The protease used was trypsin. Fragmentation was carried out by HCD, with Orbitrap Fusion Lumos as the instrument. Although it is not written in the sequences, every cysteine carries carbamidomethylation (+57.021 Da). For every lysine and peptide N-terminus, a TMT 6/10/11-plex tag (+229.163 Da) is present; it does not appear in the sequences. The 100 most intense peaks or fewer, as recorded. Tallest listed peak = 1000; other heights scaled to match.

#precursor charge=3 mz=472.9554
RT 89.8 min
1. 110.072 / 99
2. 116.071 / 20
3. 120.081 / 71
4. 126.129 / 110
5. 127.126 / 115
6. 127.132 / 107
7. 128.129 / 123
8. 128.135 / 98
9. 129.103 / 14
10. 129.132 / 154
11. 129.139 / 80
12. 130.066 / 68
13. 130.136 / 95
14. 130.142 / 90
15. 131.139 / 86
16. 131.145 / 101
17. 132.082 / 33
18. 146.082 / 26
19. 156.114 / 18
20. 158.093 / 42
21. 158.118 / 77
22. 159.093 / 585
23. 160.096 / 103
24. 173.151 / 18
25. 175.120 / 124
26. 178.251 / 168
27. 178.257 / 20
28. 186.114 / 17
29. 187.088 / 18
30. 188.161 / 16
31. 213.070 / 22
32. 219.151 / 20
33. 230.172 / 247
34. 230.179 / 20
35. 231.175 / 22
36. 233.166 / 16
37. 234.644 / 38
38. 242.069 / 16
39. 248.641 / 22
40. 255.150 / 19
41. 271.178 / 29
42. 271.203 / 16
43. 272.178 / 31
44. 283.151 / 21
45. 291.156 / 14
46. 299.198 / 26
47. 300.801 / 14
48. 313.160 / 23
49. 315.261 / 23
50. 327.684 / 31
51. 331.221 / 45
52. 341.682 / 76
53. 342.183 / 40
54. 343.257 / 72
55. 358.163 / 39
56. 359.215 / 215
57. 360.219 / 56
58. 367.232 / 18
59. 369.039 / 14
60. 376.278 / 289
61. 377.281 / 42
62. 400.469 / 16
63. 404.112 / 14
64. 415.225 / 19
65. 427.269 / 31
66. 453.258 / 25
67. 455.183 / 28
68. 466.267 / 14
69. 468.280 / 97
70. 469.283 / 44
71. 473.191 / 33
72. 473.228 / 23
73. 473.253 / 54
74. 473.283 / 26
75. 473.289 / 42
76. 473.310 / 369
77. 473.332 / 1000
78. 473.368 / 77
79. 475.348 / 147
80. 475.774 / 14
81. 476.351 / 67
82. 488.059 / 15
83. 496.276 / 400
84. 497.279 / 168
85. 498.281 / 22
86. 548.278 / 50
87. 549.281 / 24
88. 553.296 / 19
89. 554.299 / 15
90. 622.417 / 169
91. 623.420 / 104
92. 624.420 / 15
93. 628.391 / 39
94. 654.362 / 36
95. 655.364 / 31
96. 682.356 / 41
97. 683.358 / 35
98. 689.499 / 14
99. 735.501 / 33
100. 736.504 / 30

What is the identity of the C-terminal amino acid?
K = lysine.

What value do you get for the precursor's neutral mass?
From (m/z − 1.00728) × 3 we get 1415.844 Da.

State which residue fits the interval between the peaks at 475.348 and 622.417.
The spacing comes out at 147.069. That corresponds to phenylalanine (F), residue mass 147.068.

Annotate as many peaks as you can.
m/z 376.278: y1+
m/z 475.348: y2+
m/z 622.417: y3+
m/z 735.501: y4+
m/z 359.215: b1+
m/z 496.276: b2+
m/z 248.641: b2++
m/z 682.356: b3+
m/z 341.682: b3++
m/z 331.221: a1+
m/z 468.280: a2+
m/z 654.362: a3+
m/z 110.072: imm(H)
m/z 120.081: imm(F)
m/z 159.093: imm(W)
m/z 230.172: intact tag
m/z 126.129: reporter ion
m/z 127.126: reporter ion
m/z 127.132: reporter ion
m/z 128.129: reporter ion
m/z 128.135: reporter ion
m/z 129.132: reporter ion
m/z 129.139: reporter ion
m/z 130.136: reporter ion
m/z 130.142: reporter ion
m/z 131.139: reporter ion
m/z 131.145: reporter ion
m/z 160.096: imm(W) M+1
m/z 231.175: intact tag M+1
m/z 342.183: b3++ M+1
m/z 360.219: b1+ M+1
m/z 377.281: y1+ M+1
m/z 469.283: a2+ M+1
m/z 476.351: y2+ M+1
m/z 497.279: b2+ M+1
m/z 498.281: b2+ M+2
m/z 623.420: y3+ M+1
m/z 624.420: y3+ M+2
m/z 655.364: a3+ M+1
m/z 683.358: b3+ M+1
m/z 736.504: y4+ M+1

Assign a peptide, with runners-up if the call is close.
1. EHWLFVK, probability 0.95

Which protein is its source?
Transcriptional regulator domain protein (Dhaf_0105, B8FZ91), residues 629 to 635.

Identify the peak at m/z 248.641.
The signal at m/z 248.641 corresponds to b2++, namely the first 2 residues (EH), charge 2+.